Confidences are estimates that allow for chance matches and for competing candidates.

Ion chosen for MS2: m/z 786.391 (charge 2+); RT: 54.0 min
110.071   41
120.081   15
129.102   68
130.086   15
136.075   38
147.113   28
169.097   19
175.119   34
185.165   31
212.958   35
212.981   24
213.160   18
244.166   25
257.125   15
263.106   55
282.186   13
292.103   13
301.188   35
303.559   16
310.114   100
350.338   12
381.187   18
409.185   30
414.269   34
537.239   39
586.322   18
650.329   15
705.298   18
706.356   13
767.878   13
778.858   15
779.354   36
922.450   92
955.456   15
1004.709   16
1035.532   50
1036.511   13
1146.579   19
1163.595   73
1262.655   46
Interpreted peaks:
m/z 310.114: b(3)
m/z 922.450: y(8)
m/z 1163.595: y(10)
m/z 1035.532: y(9)
m/z 1262.655: y(11)
m/z 110.071: immonium H
m/z 537.239: b(5)
m/z 136.075: immonium Y
m/z 175.119: y(1)
m/z 409.185: b(4)
m/z 1146.579: y(10)-NH3
m/z 381.187: a(4)
m/z 650.329: b(6)
m/z 292.103: b(3)-H2O
Sequence: DGHVQLGGWNGIYR
Estimated probability: 0.90
Modifications: none | Calculated monoisotopic mass: 1570.7641 Da | Bond coverage: 5 of 13 | Protein's organism: Bos taurus | Measured neutral mass: 1570.767 Da

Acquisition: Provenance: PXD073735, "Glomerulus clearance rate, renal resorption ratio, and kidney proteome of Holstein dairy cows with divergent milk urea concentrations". The origin of the sample is Bos taurus. Sample conditions: strain: German Holstein; material: kidney cortex and medulla; medium: total mixed ration, 15% crude protein. Enzyme: trypsin. Acquired on Q Exactive HF.